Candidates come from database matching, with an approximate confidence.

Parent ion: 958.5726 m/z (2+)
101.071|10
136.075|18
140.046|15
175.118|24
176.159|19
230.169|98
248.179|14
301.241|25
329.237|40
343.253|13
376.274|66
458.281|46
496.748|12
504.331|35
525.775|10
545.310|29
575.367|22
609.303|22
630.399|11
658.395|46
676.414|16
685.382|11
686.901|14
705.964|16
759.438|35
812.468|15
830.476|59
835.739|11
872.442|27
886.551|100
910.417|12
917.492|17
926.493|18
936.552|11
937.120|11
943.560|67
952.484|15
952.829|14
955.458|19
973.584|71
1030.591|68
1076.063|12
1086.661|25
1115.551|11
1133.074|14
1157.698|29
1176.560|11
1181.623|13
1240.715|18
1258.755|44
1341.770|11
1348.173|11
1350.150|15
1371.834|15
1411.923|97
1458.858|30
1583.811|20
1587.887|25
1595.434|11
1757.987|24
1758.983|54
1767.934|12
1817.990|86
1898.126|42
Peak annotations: {"376.27": "y1", "504.33": "y2", "575.37": "y3", "676.41": "y4", "886.55": "y6", "973.58": "y7", "1086.66": "y8", "1157.70": "y9", "1258.76": "y10", "1371.83": "y11", "1458.86": "y12", "1587.89": "y13", "329.24": "b1", "458.28": "b2", "545.31": "b3", "658.40": "b4", "759.44": "b5", "830.48": "b6", "943.56": "b7", "1030.59": "b8", "1240.72": "b10", "1341.77": "b11", "812.47": "b6-H2O", "301.24": "a1", "630.40": "a4", "101.07": "immonium Q", "230.17": "intact tag"}
Assignment: (+229.16)-VESLTALSPLTAQK(+229.16)
Conf.: 0.99
Alternatives: n/a
Molecular formula: C80[13C]8H152N18[15N]2O26 | Precursor mass error: -4.7 ppm | Bonds covered: 12 of 13 | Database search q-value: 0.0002 | Species: Nematostella vectensis

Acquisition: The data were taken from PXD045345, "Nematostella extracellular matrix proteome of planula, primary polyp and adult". organism=Nematostella vectensis. Conditions of this sample: material: decellularized mesoglea (extracellular matrix). Peptides were generated by digestion with trypsin. Acquired on Q Exactive.